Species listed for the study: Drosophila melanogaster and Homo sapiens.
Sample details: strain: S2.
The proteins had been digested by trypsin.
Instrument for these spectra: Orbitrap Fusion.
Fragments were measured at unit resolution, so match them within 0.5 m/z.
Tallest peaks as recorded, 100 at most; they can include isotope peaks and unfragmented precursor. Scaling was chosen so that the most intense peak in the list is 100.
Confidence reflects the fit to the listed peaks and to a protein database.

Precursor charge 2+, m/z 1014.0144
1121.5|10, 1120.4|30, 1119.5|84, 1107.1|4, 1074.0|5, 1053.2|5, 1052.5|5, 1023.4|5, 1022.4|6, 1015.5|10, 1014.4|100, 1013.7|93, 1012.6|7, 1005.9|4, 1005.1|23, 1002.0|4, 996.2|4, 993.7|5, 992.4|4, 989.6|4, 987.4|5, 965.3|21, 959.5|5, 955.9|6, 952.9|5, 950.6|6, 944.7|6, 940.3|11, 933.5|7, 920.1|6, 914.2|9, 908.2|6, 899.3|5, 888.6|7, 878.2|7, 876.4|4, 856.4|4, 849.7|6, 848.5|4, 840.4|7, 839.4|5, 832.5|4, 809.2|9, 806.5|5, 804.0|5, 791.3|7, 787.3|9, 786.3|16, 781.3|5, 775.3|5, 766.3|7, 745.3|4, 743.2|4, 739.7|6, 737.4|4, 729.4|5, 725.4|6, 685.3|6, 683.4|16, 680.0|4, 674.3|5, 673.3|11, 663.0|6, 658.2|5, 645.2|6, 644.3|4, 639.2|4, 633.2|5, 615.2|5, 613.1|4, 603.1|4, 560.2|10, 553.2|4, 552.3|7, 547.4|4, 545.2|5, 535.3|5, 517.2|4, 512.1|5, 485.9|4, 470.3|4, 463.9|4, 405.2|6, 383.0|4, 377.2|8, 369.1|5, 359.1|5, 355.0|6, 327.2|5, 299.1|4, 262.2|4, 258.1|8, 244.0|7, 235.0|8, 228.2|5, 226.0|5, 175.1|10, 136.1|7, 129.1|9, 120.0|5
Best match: STSFEQEVPHVLQGEIAR
Confidence: 99%
Precursor mass error: +1.1 ppm; Explained intensity: 28%; Protein match: Mediator of RNA polymerase II transcription subunit 15 (MED15, Q9Y149); Precursor neutral mass: 2026.014 Da
Ion assignments:
m/z 175.1: y1
m/z 359.1: y3
m/z 545.2: y5
m/z 673.3: y6
m/z 786.3: y7
m/z 1022.4: y9
m/z 1119.5: y10
m/z 560.2: y10++
m/z 809.2: b7
m/z 908.2: b8
m/z 258.1: b3-H2O
m/z 791.3: b7-H2O
m/z 781.3: a7
m/z 1005.1: p-H2O++
m/z 120.0: Imm-F
m/z 787.3: y7 isotope
m/z 1023.4: y9 isotope
m/z 1120.4: y10 isotope